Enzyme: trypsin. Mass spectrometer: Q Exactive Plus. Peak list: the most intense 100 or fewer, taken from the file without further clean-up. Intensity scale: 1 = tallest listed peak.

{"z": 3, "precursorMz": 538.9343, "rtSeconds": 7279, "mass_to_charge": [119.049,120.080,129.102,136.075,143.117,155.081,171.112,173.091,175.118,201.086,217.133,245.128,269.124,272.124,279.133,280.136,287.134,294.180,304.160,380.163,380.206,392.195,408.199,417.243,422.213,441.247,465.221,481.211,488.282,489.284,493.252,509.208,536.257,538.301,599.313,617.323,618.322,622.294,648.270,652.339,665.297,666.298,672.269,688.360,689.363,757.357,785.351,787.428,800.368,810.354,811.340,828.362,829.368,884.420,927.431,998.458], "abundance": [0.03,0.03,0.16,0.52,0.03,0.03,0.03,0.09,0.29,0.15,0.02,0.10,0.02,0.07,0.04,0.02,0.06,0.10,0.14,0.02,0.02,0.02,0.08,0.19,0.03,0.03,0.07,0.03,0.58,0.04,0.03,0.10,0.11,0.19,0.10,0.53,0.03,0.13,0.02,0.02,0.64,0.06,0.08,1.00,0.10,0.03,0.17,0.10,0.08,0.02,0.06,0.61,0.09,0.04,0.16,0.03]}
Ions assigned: 129.10 = a1, 136.08 = Imm-Y, 143.12 = int. VA-CO, 171.11 = int. VA, 173.09 = int. AE-CO, 175.12 = y1, 201.09 = int. AE, 272.12 = int. AEA, 287.13 = y2-NH3, 304.16 = y2, 380.21 = a4, 408.20 = b4, 417.24 = y3, 465.22 = b5, 488.28 = y4, 489.28 = y4 isotope, 536.26 = b6, 599.31 = y5-H2O, 617.32 = y5, 618.32 = y5 isotope, 665.30 = b7, 666.30 = b7 isotope, 688.36 = y6, 689.36 = y6 isotope, 787.43 = y7, 800.37 = a8, 810.35 = b8-H2O, 828.36 = b8, 829.37 = b8 isotope, 927.43 = b9, 998.46 = b10
Top candidate: (carb)-IGGHGAEYVAEALER
Certainty: 0.75
Precursor neutral mass: 1613.781 Da